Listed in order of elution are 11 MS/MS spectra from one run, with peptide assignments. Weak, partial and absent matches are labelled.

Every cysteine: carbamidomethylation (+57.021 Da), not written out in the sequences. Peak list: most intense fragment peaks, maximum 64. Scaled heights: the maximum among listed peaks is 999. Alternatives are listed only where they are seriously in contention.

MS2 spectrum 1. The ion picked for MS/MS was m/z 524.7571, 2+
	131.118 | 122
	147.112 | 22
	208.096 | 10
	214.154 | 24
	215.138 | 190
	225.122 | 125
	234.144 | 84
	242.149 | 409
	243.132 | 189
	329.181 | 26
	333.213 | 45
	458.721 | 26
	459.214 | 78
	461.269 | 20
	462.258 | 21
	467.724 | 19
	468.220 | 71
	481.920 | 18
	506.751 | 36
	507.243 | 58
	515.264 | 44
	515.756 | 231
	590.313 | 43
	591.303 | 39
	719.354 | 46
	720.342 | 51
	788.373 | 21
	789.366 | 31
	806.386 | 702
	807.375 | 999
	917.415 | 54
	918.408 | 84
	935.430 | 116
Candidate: LQSEEQ(deam)VSK (prob. 0.90) / LQ(deam)SEEQVSK (prob. 0.10)
Modifications: deamidation on Q6 | Share of listed intensity explained: 62% | Bond coverage: 8 of 8 | Stretches of unproven order: none
Peak labels, assuming the first: y7 = 807.375, b2 = 242.149, prec-H2O(2+) = 515.756, b2-NH3 = 225.122, y8 = 935.430, y2 = 234.144, y8-NH3 = 918.408, y8-H2O(2+) = 459.214, y8(2+) = 468.220, y8-H2O = 917.415, y6 = 720.342, y3 = 333.213, y5 = 591.303, y7-H2O = 789.366, b3 = 329.181, a2 = 214.154, y1 = 147.112, y4 = 462.258

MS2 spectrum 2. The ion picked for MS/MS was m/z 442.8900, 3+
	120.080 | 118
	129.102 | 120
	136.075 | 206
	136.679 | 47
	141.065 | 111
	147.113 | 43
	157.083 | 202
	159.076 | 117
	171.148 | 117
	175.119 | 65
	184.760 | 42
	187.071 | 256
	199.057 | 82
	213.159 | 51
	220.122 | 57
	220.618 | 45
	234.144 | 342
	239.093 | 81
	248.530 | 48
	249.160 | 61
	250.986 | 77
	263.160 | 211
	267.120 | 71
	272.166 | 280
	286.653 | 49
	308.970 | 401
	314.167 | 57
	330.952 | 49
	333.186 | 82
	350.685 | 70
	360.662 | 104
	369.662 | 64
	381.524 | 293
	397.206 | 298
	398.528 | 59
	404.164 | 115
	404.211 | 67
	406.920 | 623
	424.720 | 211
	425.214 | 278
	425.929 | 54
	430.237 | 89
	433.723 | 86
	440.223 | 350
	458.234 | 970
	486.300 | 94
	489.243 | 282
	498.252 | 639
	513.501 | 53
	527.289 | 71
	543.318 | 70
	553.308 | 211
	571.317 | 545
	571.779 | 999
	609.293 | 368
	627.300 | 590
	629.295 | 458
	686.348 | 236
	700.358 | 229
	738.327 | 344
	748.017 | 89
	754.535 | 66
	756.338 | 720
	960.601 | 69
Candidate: ERATIEETYSK (prob. 0.90)
Modifications: none | Share of listed intensity explained: 47% | Bond coverage: 7 of 10 | Stretches of unproven order: E1-T4
Peak labels: b4 = 458.234, y6 = 756.338, y4 = 498.252, y5 = 627.300, b5 = 571.317, y5-H2O = 609.293, b4-H2O = 440.223, y6-H2O = 738.327, y2 = 234.144, y3 = 397.206, b6 = 700.358, b5-H2O = 553.308, imm(Y) = 136.075, y1-H2O = 129.102, a4 = 430.237, b6(2+) = 350.685, y6-H2O(2+) = 369.662, b4-H2O(2+) = 220.618, y1 = 147.113

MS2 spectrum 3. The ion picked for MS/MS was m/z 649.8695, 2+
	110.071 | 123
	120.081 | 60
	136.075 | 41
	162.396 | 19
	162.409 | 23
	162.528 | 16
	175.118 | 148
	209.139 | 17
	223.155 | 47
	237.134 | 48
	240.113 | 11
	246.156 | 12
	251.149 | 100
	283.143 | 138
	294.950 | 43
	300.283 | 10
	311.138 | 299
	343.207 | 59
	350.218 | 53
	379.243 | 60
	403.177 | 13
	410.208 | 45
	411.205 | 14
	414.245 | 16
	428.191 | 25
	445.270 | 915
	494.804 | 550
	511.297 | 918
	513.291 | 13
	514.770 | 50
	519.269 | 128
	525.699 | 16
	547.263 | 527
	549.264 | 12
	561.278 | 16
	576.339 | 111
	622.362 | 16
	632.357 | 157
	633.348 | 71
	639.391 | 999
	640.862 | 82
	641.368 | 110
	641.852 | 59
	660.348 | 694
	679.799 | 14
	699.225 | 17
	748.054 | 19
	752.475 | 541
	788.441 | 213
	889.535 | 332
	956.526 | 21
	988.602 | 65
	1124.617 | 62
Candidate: FYVHIKPAPAR (prob. 0.99)
Modifications: none | Share of listed intensity explained: 94% | Bond coverage: 10 of 10 | Stretches of unproven order: none
Peak labels: y6 = 639.391, y5 = 511.297, y8(2+) = 445.270, b5 = 660.348, y9(2+) = 494.804, y7 = 752.475, b4 = 547.263, y8 = 889.535, b2 = 311.138, b6 = 788.441, a5 = 632.357, y1 = 175.118, a2 = 283.143, a4 = 519.269, imm(H) = 110.071, y10(2+) = 576.339, prec-H2O(2+) 13C = 641.368, internal HI = 251.149, prec-H2O(2+) = 640.862, y9 = 988.602, b10 = 1124.617, imm(F) = 120.081, internal HIK = 379.243, y3 = 343.207, internal VHI = 350.218, internal VH = 237.134, internal HI-CO = 223.155, b3 = 410.208, imm(Y) = 136.075, b8 = 956.526, internal VH-CO = 209.139, y4 = 414.245, y6-NH3 = 622.362, y2 = 246.156

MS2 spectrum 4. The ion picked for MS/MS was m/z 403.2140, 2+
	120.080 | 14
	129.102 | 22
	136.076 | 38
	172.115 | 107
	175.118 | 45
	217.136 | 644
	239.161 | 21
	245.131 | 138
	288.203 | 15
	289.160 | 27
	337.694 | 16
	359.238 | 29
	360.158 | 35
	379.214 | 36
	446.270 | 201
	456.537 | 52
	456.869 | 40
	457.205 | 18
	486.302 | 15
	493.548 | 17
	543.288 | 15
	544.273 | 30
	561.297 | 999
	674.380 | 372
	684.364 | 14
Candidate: MLDSALR (prob. 0.99)
Modifications: none | Share of listed intensity explained: 86% | Bond coverage: 6 of 6 | Stretches of unproven order: none
Peak labels: y5 = 561.297, a2 = 217.136, y6 = 674.380, y4 = 446.270, b2 = 245.131, y1 = 175.118, b3 = 360.158, y5-NH3 = 544.273, y3 = 359.238, y6(2+) = 337.694, y5-H2O = 543.288, y2 = 288.203

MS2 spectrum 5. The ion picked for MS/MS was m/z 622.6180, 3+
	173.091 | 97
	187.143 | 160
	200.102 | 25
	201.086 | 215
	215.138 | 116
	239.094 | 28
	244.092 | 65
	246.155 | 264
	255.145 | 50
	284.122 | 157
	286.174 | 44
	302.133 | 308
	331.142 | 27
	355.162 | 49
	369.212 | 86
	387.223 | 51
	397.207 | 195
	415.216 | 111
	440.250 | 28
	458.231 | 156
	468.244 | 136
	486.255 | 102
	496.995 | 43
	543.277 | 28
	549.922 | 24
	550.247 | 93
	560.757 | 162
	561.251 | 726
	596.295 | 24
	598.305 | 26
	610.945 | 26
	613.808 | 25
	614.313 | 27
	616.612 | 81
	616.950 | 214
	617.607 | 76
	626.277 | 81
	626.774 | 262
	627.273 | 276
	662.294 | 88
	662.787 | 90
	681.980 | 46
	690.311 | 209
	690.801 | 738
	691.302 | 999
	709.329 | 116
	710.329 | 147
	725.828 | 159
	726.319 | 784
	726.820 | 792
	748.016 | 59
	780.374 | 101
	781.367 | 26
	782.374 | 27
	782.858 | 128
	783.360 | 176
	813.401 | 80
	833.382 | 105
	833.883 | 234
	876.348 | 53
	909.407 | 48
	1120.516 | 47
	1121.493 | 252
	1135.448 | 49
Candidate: AETLAGAMPN(deam)EAGGHPDAR (prob. 0.99)
Modifications: deamidation on N10 | Share of listed intensity explained: 80% | Bond coverage: 12 of 18 | Stretches of unproven order: A1-E2, P9-N10, G13-H15, P16-D17, A18-R19
Peak labels: y14(2+) 13C = 691.302, y15(2+) 13C = 726.820, y15(2+) = 726.319, y14(2+) = 690.801, y11(2+) = 561.251, b3 = 302.133, y12(2+) 13C = 627.273, y2 = 246.155, y12(2+) = 626.774, y11 = 1121.493, b2 = 201.086, prec-NH3(3+) = 616.950, b4-H2O = 397.207, y16(2+) 13C = 783.360, internal TL-CO = 187.143, b3-H2O = 284.122, y4 = 458.231, b5-H2O = 468.244, y16(2+) = 782.858, internal TL = 215.138, y7 = 709.329, b4 = 415.216, y17(2+) = 833.382, b5 = 486.255, y8 = 780.374, a2 = 173.091, y13(2+) = 662.294, prec-H2O(3+) = 616.612, a4 = 387.223, y9 = 909.407, internal TLA = 286.174, b6 = 543.277, b7 = 614.313, internal AGAM = 331.142, internal AGA = 200.102, b7-H2O = 596.295

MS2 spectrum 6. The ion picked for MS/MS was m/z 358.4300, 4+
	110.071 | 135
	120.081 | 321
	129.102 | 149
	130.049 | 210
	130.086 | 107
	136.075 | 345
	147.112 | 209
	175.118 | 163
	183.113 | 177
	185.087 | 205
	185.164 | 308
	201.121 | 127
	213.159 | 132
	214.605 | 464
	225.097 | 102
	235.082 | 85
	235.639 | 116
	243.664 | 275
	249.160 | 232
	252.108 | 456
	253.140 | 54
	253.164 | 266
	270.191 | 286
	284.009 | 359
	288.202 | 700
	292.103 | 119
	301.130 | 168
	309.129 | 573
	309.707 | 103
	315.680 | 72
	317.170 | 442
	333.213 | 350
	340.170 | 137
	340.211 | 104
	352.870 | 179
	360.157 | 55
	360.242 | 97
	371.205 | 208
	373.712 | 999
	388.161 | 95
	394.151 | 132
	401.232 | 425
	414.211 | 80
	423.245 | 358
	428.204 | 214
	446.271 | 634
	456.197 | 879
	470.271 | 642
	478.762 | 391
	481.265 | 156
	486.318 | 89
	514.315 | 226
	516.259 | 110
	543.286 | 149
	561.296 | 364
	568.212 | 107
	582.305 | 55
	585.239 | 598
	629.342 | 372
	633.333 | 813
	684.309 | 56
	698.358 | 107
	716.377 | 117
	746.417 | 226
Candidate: NHGFEVLYHSVK via the M+1 peak (prob. 0.90)
Modifications: none | Share of listed intensity explained: 59% | Bond coverage: 9 of 11 | Stretches of unproven order: N1-H2, S10-V11
Peak labels: y6(2+) = 373.712, b4 = 456.197, y5 = 633.333, y4 = 470.271, b5 = 585.239, b3 = 309.129, b2 = 252.108, y5(2+) = 317.170, y8-H2O(2+) = 478.762, y9(2+) = 561.296, y7(2+) = 423.245, y3 = 333.213, imm(Y) = 136.075, imm(F) = 120.081, internal VL-CO = 185.164, y6 = 746.417, a4 = 428.204, y1 = 147.112, internal YH = 301.130, y1-H2O = 129.102, imm(H) = 110.071, internal VL = 213.159, b3-NH3 = 292.103, y4(2+) = 235.639, b5-NH3 = 568.212, y1-NH3 = 130.086, internal HS = 225.097, internal YHS = 388.161, b2-NH3 = 235.082, internal LYH = 414.211, b6 = 684.309

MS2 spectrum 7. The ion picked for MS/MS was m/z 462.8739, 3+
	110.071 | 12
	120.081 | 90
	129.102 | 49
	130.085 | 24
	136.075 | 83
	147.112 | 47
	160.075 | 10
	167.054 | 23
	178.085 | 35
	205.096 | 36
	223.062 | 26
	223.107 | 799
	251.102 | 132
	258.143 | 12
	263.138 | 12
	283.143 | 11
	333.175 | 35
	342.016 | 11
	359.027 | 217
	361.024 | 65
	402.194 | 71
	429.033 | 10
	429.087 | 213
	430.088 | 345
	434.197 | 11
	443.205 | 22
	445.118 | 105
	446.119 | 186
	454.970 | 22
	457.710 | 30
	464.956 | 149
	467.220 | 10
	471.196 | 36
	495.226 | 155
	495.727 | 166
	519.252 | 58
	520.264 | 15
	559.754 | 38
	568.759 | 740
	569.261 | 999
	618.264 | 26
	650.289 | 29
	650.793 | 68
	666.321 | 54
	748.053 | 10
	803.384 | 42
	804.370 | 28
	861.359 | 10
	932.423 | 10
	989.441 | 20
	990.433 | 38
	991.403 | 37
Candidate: SYFGEHFWGEK (prob. 0.99)
Modifications: none | Share of listed intensity explained: 69% | Bond coverage: 9 of 10 | Stretches of unproven order: G9-E10
Peak labels: y9(2+) 13C = 569.261, a2 = 223.107, y9(2+) = 568.759, y8(2+) 13C = 495.727, y8(2+) = 495.226, b2 = 251.102, imm(F) = 120.081, imm(Y) = 136.075, y6(2+) = 402.194, y4 = 519.252, y5 = 666.321, y1-H2O = 129.102, y1 = 147.112, y6 = 803.384, y9-H2O(2+) = 559.754, internal FGEH = 471.196, internal FG = 205.096, y3 = 333.175, y7-H2O(2+) = 457.710, y10(2+) = 650.289, y1-NH3 = 130.085, y8 = 989.441, imm(H) = 110.071, y2-H2O = 258.143, y7 = 932.423

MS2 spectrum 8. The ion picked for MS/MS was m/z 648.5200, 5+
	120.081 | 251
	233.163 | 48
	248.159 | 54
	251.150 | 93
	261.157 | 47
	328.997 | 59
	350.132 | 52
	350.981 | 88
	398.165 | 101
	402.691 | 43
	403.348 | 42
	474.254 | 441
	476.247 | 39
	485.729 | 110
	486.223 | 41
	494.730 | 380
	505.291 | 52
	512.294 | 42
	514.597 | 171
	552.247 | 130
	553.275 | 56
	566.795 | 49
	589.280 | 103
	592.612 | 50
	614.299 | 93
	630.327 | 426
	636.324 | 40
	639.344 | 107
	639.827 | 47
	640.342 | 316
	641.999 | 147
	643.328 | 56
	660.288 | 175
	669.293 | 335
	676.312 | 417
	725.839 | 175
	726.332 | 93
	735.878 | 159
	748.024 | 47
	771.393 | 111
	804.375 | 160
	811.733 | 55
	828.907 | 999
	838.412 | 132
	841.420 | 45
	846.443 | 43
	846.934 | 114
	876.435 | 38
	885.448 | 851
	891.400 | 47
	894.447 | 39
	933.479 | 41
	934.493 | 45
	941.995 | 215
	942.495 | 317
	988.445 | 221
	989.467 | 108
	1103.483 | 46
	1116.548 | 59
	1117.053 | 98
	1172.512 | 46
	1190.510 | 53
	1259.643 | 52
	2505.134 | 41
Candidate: LVHTTAIEHFQPNADLLFSDPSQSDPETK via the M+1 peak (prob. 0.80) / LVHTTAIEHFQPN(deam)ADLLFSDPSQSDPETK (prob. 0.05) / LVHTTAIEHFQ(deam)PNADLLFSDPSQSDPETK (prob. 0.05)
Peak labels, assuming the first: b15-H2O(2+) = 828.907, b16-H2O(2+) = 885.448, y4 = 474.254, b11-H2O(2+) = 630.327, y6 = 676.312, y9(2+) = 494.730, y12(2+) = 669.293, b17-NH3(2+) = 942.495, imm(F) = 120.081, y9 = 988.445, b17-H2O(2+) = 941.995, y12-H2O(2+) = 660.288, y13(2+) = 725.839, y7 = 804.375, b13-H2O(2+) = 735.878, y10(2+) = 552.247, b14-H2O(2+) = 771.393, y9-H2O(2+) = 485.729, y5 = 589.280, internal PNAD = 398.165, b20-NH3(2+) = 1117.053, b20-H2O(2+) = 1116.548, y2 = 248.159, y11 = 1190.510, b11-H2O = 1259.643, internal FSD = 350.132, internal LF-CO = 233.163, internal LF = 261.157, y8 = 891.400, y11-H2O = 1172.512, y10 = 1103.483, y7(2+) = 402.691, y9-NH3(2+) = 486.223, b16(2+) = 894.447

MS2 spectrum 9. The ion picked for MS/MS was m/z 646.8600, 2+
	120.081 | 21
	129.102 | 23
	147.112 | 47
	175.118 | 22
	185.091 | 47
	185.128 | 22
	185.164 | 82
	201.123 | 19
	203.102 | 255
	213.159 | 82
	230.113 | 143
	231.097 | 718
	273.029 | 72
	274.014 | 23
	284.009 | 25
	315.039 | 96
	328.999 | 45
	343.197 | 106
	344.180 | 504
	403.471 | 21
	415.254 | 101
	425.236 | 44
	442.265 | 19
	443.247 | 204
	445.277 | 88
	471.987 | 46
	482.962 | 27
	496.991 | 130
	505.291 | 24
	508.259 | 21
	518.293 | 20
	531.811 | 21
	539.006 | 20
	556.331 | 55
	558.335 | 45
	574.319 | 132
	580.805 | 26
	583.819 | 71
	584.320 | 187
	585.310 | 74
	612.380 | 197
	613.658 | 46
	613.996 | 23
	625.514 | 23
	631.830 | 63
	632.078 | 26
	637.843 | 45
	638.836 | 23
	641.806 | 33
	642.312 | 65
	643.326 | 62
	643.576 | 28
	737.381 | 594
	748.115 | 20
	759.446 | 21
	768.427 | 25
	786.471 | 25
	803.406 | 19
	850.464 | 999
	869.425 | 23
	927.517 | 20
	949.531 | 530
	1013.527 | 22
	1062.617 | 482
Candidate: TQ(deam)LVLYENALK (prob. 0.90)
Modifications: deamidation on Q2 | Share of listed intensity explained: 70% | Bond coverage: 7 of 10 | Stretches of unproven order: T1-Q2, N8-L10
Peak labels: y7 = 850.464, b2 = 231.097, y6 = 737.381, y8 = 949.531, b3 = 344.180, y9 = 1062.617, a2 = 203.102, b4 = 443.247, y5 = 574.319, a4 = 415.254, y4 = 445.277, internal LV = 213.159, internal LV-CO = 185.164, b5 = 556.331, y1 = 147.112, b4-H2O = 425.236, y1-H2O = 129.102, internal AL = 185.128, y9(2+) = 531.811

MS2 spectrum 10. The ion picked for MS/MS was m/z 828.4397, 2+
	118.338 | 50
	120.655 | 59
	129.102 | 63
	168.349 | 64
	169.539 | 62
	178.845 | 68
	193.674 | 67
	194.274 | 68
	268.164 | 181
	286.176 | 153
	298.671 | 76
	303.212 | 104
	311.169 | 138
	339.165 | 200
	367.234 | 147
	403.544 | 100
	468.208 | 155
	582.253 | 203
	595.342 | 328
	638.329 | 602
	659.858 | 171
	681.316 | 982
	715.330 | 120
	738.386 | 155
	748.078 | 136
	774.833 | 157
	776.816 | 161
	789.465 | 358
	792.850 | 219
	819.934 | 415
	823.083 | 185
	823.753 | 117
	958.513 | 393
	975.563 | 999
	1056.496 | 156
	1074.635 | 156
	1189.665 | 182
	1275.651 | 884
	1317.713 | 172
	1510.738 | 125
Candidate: (pyro)-QNIENVSVEMLLRK (prob. 0.90)
Modifications: cyclisation to pyroglutamate on the N-terminus | Share of listed intensity explained: 47% | Bond coverage: 6 of 13 | Stretches of unproven order: Q1-I3, S7-V8, E9-L12, R13-K14
Peak labels: y8 = 975.563, b6 = 681.316, prec-NH3(2+) = 819.934, y6 = 789.465, b5 = 582.253, b3 = 339.165, internal VSV-H2O = 268.164, y11 = 1317.713, y9 = 1074.635, b4 = 468.208, internal VSV = 286.176, a3 = 311.169, y2 = 303.212, y1-H2O = 129.102

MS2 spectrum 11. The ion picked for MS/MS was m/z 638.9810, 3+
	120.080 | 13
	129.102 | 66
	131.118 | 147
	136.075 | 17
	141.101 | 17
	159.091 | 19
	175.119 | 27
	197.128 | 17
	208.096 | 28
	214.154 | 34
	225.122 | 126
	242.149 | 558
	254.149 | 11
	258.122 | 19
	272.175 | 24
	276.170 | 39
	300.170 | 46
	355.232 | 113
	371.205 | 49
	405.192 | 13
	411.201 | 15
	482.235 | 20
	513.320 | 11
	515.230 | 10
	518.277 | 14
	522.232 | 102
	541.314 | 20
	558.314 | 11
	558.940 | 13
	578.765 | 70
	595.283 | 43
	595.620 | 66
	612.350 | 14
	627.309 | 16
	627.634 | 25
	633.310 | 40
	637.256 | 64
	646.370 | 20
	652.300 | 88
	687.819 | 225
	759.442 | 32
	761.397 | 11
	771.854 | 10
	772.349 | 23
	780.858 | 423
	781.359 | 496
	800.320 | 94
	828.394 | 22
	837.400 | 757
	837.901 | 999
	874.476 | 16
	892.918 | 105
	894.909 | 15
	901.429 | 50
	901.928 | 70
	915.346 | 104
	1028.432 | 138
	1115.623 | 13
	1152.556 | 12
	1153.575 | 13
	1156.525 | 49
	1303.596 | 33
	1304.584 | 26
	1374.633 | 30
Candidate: LQLWAFKLDYDSMER (prob. 0.99)
Modifications: none | Share of listed intensity explained: 89% | Bond coverage: 12 of 14 | Stretches of unproven order: S12-E14
Peak labels: y13(2+) 13C = 837.901, y13(2+) = 837.400, b2 = 242.149, y12(2+) 13C = 781.359, y12(2+) = 780.858, y11(2+) = 687.819, y8 = 1028.432, b2-NH3 = 225.122, b3 = 355.232, y14-NH3(2+) = 892.918, y7 = 915.346, y4 = 522.232, y6 = 800.320, y10(2+) = 652.300, y14(2+) 13C = 901.928, y9(2+) = 578.765, y5 = 637.256, y14(2+) = 901.429, y9 = 1156.525, internal LWA = 371.205, internal LW = 300.170, prec-NH3(3+) = 633.310, internal FK = 276.170, a2 = 214.154, y10 = 1303.596, y11 = 1374.633, y1 = 175.119, internal LW-CO = 272.175, y12-NH3(2+) = 772.349, y13-H2O(2+) = 828.394, b4 = 541.314, internal WA = 258.122, imm(W) = 159.091, imm(Y) = 136.075, b5 = 612.350, internal LWAF = 518.277, imm(F) = 120.080, internal WAF = 405.192, b9 = 1115.623, b9(2+) = 558.314, y12-H2O(2+) = 771.854

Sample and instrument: This one is from Homo sapiens. Digestion: trypsin. The data were collected using HCD fragmentation.